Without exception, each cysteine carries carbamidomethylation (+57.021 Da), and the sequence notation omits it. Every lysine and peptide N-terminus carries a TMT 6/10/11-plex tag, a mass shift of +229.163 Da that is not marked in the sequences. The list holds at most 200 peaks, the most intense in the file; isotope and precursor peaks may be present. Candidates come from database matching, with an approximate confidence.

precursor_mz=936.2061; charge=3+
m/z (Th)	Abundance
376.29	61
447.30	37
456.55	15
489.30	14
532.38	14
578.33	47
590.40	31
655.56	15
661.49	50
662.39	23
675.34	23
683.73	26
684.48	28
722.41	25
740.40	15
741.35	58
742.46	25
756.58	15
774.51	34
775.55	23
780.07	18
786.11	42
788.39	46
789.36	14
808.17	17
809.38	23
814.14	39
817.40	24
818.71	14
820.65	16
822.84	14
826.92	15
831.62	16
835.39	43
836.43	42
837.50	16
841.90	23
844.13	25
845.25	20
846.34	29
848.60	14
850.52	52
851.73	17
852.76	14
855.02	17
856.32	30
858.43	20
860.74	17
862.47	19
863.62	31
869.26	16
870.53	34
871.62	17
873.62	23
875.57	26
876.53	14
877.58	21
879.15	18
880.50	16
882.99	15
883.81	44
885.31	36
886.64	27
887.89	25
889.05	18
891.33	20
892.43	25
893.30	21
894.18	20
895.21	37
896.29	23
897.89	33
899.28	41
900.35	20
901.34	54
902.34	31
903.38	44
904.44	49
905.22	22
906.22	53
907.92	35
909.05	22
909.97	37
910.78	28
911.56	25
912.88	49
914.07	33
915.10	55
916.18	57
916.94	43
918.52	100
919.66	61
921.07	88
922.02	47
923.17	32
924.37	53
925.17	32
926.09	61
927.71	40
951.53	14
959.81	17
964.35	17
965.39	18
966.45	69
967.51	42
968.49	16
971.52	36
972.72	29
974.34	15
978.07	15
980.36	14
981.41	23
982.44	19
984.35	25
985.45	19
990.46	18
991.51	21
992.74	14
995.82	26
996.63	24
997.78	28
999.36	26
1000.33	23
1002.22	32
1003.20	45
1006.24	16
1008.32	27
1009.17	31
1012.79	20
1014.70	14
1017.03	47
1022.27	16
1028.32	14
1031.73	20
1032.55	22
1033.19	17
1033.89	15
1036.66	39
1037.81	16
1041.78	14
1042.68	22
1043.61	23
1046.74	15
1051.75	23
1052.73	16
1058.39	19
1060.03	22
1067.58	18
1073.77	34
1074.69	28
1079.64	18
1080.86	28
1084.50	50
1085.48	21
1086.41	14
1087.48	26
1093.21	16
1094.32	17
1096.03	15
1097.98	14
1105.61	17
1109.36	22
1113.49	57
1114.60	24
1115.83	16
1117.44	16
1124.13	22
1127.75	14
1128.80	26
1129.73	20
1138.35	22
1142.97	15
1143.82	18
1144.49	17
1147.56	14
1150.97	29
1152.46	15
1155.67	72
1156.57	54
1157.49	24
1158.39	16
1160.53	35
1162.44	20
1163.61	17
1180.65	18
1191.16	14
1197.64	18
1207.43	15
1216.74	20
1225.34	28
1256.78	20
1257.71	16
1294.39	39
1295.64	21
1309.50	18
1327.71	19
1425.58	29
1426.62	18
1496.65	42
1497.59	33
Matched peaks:
* 376.29 = y1 +K
* 489.30 = y2 +I
* 590.40 = y3 +T
* 661.49 = y4 +A
* 774.51 = y5 +I
* 1155.67 = y8 +PFH
* 1256.78 = y9 +T
* 1327.71 = y10 +A
* 921.07 = y15^2
* 722.41 = b4
* 835.39 = b5 +I
* 966.45 = b6 +M
* 1017.03 = b16^2
* 1073.77 = b17^2 +I
* 1109.36 = b18^2 +A
* 662.39 = y4 iso1
* 967.51 = b6 iso1
* 1156.57 = y8 iso1
* 1257.71 = y9 iso1
Likeliest peptide: YETVIMPVFGIATPFHIATIK
ID confidence: 0.99
PTMs: only the fixed ones | Formula: C129[13C]8H214N26[15N]2O32S | Monoisotopic mass: 2805.5909 Da | Mass error: +2.0 ppm | Explained intensity: 14% | Source protein: FACT complex subunit SPT16 (SUPT16H, Q9Y5B9) | Location: 535-555 | Species: Homo sapiens | Order taken from the database: Y1-V4, P7-I11, P14-H16

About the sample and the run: The sample was taken from Homo sapiens. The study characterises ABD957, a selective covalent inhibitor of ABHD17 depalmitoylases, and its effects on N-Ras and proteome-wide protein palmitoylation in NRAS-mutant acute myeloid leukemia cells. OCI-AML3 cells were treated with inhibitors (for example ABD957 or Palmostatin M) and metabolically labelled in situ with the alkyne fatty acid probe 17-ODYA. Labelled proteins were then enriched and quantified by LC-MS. Experimental condition: strain: OCI-AML3; material: cells. Proteolytic enzyme: trypsin. Precursors were fragmented using CID. Fragment tolerance: 0.5 m/z.